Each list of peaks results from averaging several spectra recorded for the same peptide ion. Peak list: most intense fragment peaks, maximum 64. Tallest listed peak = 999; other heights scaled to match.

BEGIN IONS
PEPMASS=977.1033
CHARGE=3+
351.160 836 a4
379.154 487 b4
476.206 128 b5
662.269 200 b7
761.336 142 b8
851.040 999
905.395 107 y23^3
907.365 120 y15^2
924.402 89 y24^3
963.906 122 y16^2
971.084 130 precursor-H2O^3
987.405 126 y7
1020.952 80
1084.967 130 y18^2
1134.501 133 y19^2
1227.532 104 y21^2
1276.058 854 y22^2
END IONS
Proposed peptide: ASGYPGEVELLESMGEGHVFYC[Carbamidomethyl]MNPR
Posterior probability: 0.90
Lower-ranked matches: n/a
Calculated monoisotopic mass: 2928.2881 Da; Bond coverage: 9 of 25

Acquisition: Species of origin: Zea mays. Fragmentation: CID.